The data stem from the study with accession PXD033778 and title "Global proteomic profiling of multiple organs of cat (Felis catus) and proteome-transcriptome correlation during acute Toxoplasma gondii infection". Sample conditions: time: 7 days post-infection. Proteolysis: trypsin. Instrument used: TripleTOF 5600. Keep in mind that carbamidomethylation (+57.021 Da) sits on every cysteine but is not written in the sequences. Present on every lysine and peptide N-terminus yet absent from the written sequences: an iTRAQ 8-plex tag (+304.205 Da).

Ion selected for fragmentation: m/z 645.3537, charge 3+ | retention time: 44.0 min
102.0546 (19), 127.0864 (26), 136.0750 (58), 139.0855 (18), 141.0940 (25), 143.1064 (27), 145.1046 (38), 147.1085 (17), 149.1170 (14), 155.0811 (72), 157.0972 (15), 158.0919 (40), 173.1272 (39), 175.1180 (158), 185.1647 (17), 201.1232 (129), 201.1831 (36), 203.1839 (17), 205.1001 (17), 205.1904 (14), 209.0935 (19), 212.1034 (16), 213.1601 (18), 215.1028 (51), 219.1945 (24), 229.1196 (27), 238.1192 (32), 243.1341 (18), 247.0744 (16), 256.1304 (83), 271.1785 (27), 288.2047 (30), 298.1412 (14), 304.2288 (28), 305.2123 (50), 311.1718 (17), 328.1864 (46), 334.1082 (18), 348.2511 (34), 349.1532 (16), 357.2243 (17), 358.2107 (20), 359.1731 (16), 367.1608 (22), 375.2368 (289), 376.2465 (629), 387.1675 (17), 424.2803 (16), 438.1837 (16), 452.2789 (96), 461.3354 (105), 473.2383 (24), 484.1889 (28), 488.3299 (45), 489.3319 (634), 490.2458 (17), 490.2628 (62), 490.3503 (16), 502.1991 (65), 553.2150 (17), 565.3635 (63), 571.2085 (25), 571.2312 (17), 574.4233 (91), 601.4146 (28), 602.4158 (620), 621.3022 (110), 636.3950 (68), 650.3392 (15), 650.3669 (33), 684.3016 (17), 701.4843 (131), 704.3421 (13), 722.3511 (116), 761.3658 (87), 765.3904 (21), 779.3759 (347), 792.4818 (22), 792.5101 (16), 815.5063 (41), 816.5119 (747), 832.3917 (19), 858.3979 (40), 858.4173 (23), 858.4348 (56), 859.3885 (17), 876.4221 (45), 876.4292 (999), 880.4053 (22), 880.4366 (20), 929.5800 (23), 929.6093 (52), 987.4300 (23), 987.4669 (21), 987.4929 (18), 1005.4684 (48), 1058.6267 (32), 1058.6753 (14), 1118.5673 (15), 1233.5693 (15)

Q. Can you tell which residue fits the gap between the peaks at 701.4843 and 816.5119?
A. The observed gap, 115.0276, agrees with the residue mass of aspartate (D), 115.0269.

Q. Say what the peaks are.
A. 175.1180 (y1 +R), 288.2047 (y2 +I), 375.2368 (y3 +S), 490.2628 (y4 +D), 621.3022 (y5 +M), 722.3511 (y6 +T), 779.3759 (y7 +G), 876.4221 (y8 +P), 1005.4684 (y9 +E), 1118.5673 (y10 +L), 1233.5693 (y11 +D), 376.2465 (b1 +A), 489.3319 (b2 +L), 602.4158 (b3 +L), 701.4843 (b4 +V), 816.5119 (b5 +D), 929.6093 (b6 +L), 1058.6267 (b7 +E), 158.0919 (y1-NH3), 271.1785 (y2-NH3), 357.2243 (y3-H2O), 358.2107 (y3-NH3), 473.2383 (y4-NH3), 704.3421 (y6-H2O), 761.3658 (y7-H2O), 858.4173 (y8-H2O), 859.3885 (y8-NH3), 987.4669 (y9-H2O), 348.2511 (a1), 461.3354 (a2), 574.4233 (a3), 127.0864 (internal PG-CO), 155.0811 (internal PG), 173.1272 (internal SI-CO), 185.1647 (internal LV-CO), 201.1232 (internal SI), 213.1601 (internal LV), 215.1028 (internal VD), 229.1196 (internal DL), 238.1192 (internal PGT-H2O), 243.1341 (internal LE), 247.0744 (internal MD), 256.1304 (internal PGT), 328.1864 (internal LVD), 334.1082 (internal MDS), 387.1675 (internal PGTM), 502.1991 (internal PGTMD), 102.0546 (imm E), 305.2123 (cleaved tag)

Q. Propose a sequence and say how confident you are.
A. ALLVDLEPGTMDSIR (prob. 99%)

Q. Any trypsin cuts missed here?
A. None.

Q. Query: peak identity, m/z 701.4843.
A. Peak at m/z 701.4843, assigned b4: the first 4 residues (ALLV), charge 1+.

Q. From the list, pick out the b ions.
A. b1, b2, b3, b4, b5, b6 and b7.